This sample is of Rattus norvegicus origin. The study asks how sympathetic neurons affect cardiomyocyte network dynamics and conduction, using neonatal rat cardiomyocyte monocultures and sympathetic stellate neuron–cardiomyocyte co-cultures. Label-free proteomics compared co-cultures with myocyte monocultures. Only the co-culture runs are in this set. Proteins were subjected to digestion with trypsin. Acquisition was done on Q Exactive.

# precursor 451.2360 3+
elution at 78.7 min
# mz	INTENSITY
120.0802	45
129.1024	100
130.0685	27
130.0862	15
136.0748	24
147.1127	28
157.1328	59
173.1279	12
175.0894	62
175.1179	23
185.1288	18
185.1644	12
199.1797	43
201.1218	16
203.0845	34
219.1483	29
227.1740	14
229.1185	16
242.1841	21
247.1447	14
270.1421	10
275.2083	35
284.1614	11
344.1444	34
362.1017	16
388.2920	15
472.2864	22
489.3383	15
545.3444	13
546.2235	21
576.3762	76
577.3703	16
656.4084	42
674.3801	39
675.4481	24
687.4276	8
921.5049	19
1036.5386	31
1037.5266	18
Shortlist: {"MALDDMVSTLKK": "high, 99%"}
Precursor error: -1.9 ppm | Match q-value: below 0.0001 | Source protein: T-complex protein 1 subunit gamma (Cct3, Q6P502) | Species: Rattus norvegicus
Matched peaks: 147.11 is y1, 275.21 is y2, 388.29 is y3, 489.34 is y4, 576.38 is y5, 675.45 is y6, 921.50 is y8, 1036.54 is y9, 203.08 is b2, 546.22 is b5, 129.10 is y1-H2O, 130.09 is y1-NH3, 175.09 is a2, 344.14 is int(LDD), 362.10 is int(DDM)